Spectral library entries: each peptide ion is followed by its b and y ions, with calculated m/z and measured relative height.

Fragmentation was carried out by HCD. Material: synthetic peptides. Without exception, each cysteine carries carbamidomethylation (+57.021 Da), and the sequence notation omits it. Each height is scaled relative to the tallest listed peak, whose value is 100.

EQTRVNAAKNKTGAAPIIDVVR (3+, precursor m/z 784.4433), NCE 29
175.119 [12] y1
373.256 [24] y3
406.255 [4] y7(2+)
556.794 [24] b10(2+)
601.367 [4] y5
620.375 [16] y12(2+)
620.841 [64] b11(2+)
671.365 [40] b12(2+)
677.396 [8] y13(2+)
699.876 [8] b13(2+)
728.369 [8] b6
735.395 [28] b14(2+)
741.444 [12] y14(2+)
770.913 [84] b15(2+)
799.406 [12] b7
811.504 [100] y7
870.443 [32] b8
882.541 [32] y8
953.578 [16] y9
990.037 [12] b19(2+)
998.538 [36] b9
1010.599 [76] y10
1111.647 [80] y11
1239.742 [12] y12
1353.785 [4] y13

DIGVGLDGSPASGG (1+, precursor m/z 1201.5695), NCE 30
220.093 [6] y3
229.118 [6] b2
286.140 [22] b3
291.130 [3] y4
385.208 [12] b4
388.183 [100] y5
442.230 [21] b5
475.215 [10] y6
532.236 [4] y7
555.314 [8] b6
647.263 [4] y8
670.341 [3] b7
727.362 [3] b8
760.347 [3] y9
814.394 [11] b9
817.369 [5] y10
973.458 [4] y12
982.484 [3] b11

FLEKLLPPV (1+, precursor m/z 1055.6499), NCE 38
215.139 [100] y2
261.160 [99] b2
312.192 [94] y3
390.202 [39] b3
518.297 [14] b4
631.381 [85] b5
744.465 [18] b6

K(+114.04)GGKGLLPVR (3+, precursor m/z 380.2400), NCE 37
175.119 [35] y1
186.124 [16] y3(2+)
243.145 [6] b4(2+)
274.187 [11] y2
300.167 [7] b2
357.188 [2] b3
371.240 [100] y3
391.766 [2] y7(2+)
448.787 [2] y9(2+)
484.324 [18] y4
485.283 [5] b4
542.305 [2] b5
597.408 [6] y5
654.430 [25] y6
782.525 [2] y7
839.546 [3] y8
896.568 [10] y9

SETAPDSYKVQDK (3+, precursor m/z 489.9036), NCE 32
147.113 [6] y1
217.082 [24] b2
262.140 [7] y2
318.130 [3] b3
390.198 [4] y3
434.232 [7] y7(2+)
489.267 [10] y4
491.746 [6] y8(2+)
540.272 [100] y9(2+)
575.791 [14] y10(2+)
617.362 [8] y5
626.314 [7] y11(2+)
780.425 [4] y6
867.457 [13] y7
982.484 [10] y8
1079.537 [15] y9

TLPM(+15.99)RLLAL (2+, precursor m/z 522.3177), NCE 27
132.102 [2] y1
203.139 [4] y2
215.139 [13] b2
415.252 [100] y7(2+)
421.252 [2] b7(2+)
456.770 [2] b8(2+)
471.794 [1] y8(2+)
728.412 [1] b6
732.444 [1] y6
829.496 [41] y7
841.496 [4] b7
912.534 [1] b8

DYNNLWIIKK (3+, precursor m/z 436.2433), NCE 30
138.108 [3] y2(2+)
147.113 [42] y1
194.650 [6] y3(2+)
251.192 [20] y4(2+)
275.208 [79] y2
279.098 [28] b2
344.231 [15] y5(2+)
388.292 [63] y3
393.140 [11] b3
400.773 [10] y6(2+)
457.795 [23] y7(2+)
501.376 [89] y4
507.183 [21] b4
514.816 [72] y8(2+)
596.348 [8] y9(2+)
620.267 [19] b5
687.455 [100] y5
800.539 [36] y6
914.582 [10] y7

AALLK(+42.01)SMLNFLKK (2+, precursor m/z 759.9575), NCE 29
143.081 [5] b2
147.113 [16] y1
256.166 [77] b3
275.208 [18] y2
369.250 [24] b4
388.292 [6] y3
535.360 [8] y4
539.355 [20] b5
575.836 [27] y9(2+)
632.378 [59] y10(2+)
649.403 [8] y5
688.920 [52] y11(2+)
724.439 [6] y12(2+)
762.487 [16] y6
893.528 [23] y7
980.560 [100] y8
1131.623 [7] b10
1150.665 [88] y9
1263.749 [32] y10

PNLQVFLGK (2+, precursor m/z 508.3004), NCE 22
147.113 [7] y1
204.134 [43] y2
212.103 [85] b2
317.218 [22] y3
325.187 [32] b3
453.246 [16] b4
459.774 [2] y8(2+)
464.287 [40] y4
552.314 [19] b5
563.355 [40] y5
691.414 [57] y6
699.382 [15] b6
804.498 [100] y7
812.466 [18] b7
869.488 [4] b8
918.541 [68] y8

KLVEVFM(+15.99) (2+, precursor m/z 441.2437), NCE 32
166.053 [100] y1
242.186 [4] b2
313.122 [45] y2
341.255 [9] b3
412.190 [2] y3
470.297 [10] b4
569.366 [17] b5
716.434 [7] b6

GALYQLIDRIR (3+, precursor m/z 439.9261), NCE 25
129.066 [7] b2
175.119 [2] y1
242.150 [5] b3
336.711 [2] y5(2+)
393.253 [6] y6(2+)
405.213 [2] b4
444.304 [3] y3
457.283 [32] y7(2+)
538.814 [100] y8(2+)
595.356 [66] y9(2+)